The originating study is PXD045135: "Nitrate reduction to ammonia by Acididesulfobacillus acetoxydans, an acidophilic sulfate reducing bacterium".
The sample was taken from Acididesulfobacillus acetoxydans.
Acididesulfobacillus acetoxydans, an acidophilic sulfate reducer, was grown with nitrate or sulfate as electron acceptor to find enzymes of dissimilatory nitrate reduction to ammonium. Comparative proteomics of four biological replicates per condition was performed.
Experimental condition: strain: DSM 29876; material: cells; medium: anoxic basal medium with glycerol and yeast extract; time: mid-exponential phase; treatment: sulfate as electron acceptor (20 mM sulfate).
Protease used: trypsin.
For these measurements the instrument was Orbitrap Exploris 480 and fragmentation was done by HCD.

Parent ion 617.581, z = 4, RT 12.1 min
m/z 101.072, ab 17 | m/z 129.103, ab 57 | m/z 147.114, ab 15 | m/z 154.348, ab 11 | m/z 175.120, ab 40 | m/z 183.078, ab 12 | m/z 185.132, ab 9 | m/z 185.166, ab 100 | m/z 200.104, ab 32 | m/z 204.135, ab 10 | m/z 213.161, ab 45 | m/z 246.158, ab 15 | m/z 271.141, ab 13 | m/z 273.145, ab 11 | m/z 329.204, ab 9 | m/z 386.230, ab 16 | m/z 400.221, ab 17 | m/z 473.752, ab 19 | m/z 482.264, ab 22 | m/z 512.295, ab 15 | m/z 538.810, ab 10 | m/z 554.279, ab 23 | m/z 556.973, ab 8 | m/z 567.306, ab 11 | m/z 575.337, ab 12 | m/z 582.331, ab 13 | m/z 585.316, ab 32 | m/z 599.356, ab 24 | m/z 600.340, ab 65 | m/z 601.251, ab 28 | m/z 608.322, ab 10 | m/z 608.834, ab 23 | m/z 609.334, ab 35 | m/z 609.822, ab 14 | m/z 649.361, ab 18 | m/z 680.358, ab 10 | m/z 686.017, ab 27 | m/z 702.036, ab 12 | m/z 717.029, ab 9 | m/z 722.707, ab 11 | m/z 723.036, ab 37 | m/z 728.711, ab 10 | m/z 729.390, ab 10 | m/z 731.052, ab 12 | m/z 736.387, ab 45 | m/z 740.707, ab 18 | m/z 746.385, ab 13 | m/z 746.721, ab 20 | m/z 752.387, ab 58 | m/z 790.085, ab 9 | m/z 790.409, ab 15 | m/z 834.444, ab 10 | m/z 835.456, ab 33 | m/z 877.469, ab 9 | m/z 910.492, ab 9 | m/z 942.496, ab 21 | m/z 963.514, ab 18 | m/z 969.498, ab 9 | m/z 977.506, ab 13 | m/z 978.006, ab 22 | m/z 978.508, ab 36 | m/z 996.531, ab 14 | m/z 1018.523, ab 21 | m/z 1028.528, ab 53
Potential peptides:
1. VLAQTASEAKQAEFTKDM(ox)NLKK - very likely, 90%
Modified residues: oxidation on M18; Share of listed intensity explained: 41%; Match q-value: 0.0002; From protein: Flotillin, C-terminal domain protein (DEACI_0823, A0A8S0WWC2); Precursor neutral mass: 2466.295 Da; Order not shown by the fragments: S7-E8, A9-D17, M18-K21
Ions assigned:
imm. Q	101.07
y1-H2O	129.10
y1	147.11
a2	185.17
b2	213.16
b6-NH3	567.31
y5	649.36
y18 3+	686.02
y19 3+	728.71
y6-H2O	746.39
y20 3+	752.39
y21 3+	790.09
y13-NH3 2+	790.41
y14 2+	834.44
y16-CH4SO 2+	910.49
y16 2+	942.50
y17-NH3 2+	969.50
y17 2+	978.01
y17 2+ 13C	978.51
y18-CH4SO 2+	996.53
y18 2+	1028.53